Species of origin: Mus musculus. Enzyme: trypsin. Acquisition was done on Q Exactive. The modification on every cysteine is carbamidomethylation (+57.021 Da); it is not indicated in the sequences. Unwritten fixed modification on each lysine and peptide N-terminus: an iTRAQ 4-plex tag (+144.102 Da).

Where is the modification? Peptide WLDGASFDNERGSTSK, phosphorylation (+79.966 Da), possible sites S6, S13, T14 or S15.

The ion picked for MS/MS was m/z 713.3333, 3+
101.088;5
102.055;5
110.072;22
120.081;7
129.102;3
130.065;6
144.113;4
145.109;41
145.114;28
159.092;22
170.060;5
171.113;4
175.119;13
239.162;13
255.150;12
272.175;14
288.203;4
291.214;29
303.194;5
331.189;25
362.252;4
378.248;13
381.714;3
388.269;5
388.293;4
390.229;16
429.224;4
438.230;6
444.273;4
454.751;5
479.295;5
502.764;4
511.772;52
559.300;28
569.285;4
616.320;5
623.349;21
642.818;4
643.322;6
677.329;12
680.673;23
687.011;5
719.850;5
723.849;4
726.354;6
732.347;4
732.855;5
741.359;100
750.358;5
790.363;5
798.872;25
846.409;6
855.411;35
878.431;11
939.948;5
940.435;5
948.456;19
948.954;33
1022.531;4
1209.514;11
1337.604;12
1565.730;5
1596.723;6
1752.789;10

Putting the modification on S6 matches y6++ at 390.229, y8++ at 511.772 and y5+ at 623.349; putting it on S13 does not. The signal assigned to y6++ at 390.229, y8++ at 511.772 and y5+ at 623.349 is compatible with S6 and not with T14. The evidence from y6++ at 390.229, y8++ at 511.772 and y5+ at 623.349 fits S6 and not S15. It sits on S6: WLDGAS(+79.97)FDNERGSTSK.

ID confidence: very high
Assignments: 102.055 = imm. E | 120.081 = imm. F | 145.109 = tag ion | 159.092 = imm. W | 291.214 = y1+ | 303.194 = a1+ | 331.189 = b1+ | 378.248 = y2+ | 381.714 = y6-NH3++ | 390.229 = y6++ | 444.273 = b2+ | 454.751 = y7++ | 479.295 = y3+ | 502.764 = y8-H2O++ | 511.772 = y8++ | 559.300 = b3+ | 569.285 = y9++ | 616.320 = b4+ | 623.349 = y5+ | 642.818 = y10++ | 643.322 = y10++ M+1 | 677.329 = y11-H3PO4++ | 680.673 = precursor-H3PO4+++ | 741.359 = y13-H3PO4++ | 798.872 = y14-H3PO4++ | 855.411 = y15-H3PO4++ | 1022.531 = y8+